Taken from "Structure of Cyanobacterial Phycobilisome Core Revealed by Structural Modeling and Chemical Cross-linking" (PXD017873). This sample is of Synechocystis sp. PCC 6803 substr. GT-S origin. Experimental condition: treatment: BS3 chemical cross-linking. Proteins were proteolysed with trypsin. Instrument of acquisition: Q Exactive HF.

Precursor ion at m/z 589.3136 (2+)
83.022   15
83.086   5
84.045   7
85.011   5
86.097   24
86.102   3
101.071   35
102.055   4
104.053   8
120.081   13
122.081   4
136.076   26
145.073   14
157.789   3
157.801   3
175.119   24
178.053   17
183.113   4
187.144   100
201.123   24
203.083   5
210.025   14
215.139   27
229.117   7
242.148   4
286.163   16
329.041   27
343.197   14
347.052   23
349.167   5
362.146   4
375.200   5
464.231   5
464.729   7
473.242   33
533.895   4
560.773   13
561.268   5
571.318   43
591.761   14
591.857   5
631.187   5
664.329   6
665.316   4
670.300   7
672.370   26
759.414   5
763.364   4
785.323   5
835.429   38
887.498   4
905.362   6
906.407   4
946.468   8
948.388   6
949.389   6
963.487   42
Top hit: TIQYTPLADR
Probability: 0.99
Modified residues: none | Molecular formula: C52H84N14O17 | Theoretical neutral mass: 1176.6139 Da | Precursor mass error: -1.1 ppm | Cleavages seen: 5 of 9 | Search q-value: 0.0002 | Source protein: Slr0168 protein (slr0168, Q55549) | Organism: Synechocystis sp. | Neutral mass: 1176.613 Da | Order not shown by the fragments: T1-I2, P6-D9
Interpreted peaks:
84.045 → Q-17 immonium
86.097 → L/I immonium
101.071 → Q immonium
136.076 → Y immonium
175.119 → y(1)
187.144 → a(2)
215.139 → b(2)
242.148 → int. IQ
286.163 → y(5)^2
343.197 → b(3)
473.242 → y(8)-18^2
571.318 → y(5)
672.370 → y(6)
835.429 → y(7)
946.468 → y(8)-17
963.487 → y(8)